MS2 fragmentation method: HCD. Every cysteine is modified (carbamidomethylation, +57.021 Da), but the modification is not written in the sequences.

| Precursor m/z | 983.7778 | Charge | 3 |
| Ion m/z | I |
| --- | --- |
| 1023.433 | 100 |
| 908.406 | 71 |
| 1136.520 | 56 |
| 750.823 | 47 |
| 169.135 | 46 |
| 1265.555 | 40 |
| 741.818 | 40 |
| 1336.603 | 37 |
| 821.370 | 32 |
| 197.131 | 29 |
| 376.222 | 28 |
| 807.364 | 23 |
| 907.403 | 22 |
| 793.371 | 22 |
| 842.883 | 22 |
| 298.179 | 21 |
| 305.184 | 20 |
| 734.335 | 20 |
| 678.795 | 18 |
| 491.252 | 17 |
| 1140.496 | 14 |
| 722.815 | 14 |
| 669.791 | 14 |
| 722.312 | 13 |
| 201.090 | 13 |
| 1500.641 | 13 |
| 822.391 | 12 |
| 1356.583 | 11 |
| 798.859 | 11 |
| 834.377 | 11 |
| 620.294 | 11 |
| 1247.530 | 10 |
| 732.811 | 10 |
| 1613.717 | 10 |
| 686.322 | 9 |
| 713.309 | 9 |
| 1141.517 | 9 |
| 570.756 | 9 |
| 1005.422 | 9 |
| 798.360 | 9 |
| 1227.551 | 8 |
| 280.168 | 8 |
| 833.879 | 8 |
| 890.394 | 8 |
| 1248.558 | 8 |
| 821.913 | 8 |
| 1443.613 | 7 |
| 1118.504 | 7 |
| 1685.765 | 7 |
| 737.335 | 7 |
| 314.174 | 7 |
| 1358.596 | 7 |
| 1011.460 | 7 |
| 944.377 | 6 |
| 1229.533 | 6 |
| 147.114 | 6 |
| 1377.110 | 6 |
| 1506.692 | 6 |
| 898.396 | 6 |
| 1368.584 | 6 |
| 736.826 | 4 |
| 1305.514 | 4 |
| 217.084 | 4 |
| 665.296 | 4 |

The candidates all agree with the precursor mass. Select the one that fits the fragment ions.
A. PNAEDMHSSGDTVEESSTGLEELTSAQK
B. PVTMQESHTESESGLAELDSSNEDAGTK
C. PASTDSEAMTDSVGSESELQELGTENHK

Choose B, PVTMQESHTESESGLAELDSSNEDAGTK. b and y ions that find a matching peak: 1 for A, 31 for B and 1 for C.

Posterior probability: 99%
Ion assignments:
- 147.114: y1
- 169.135: a2
- 197.131: b2
- 201.090: internal-AE
- 217.084: internal-ES
- 280.168: b3-18
- 298.179: b3
- 305.184: y3
- 314.174: internal-LAE
- 376.222: y4
- 491.252: y5
- 570.756: b10^2+
- 620.294: y6
- 669.791: b12-18^2+
- 678.795: b12^2+
- 686.322: b6
- 713.309: b13-18^2+
- 722.312: b13^2+
- 722.815: b13^2+ 13C
- 734.335: y7
- 741.818: b14-18^2+
- 750.823: b14^2+
- 798.360: b15-18^2+
- 798.859: b15-17^2+
- 807.364: b15^2+
- 821.370: y8
- 833.879: b16-18^2+
- 834.377: b16-17^2+
- 842.883: b16^2+
- 890.394: y9-18
- 898.396: b17-18^2+
- 907.403: b17^2+
- 908.406: y9
- 1005.422: y10-18
- 1011.460: b9
- 1023.433: y10
- 1118.504: y11-18
- 1136.520: y11
- 1140.496: b10
- 1227.551: b11
- 1247.530: y12-18
- 1265.555: y12
- 1336.603: y13
- 1356.583: b12
- 1368.584: y26-17^2+
- 1377.110: y26^2+
- 1443.613: b13
- 1500.641: b14
- 1506.692: y15
- 1613.717: b15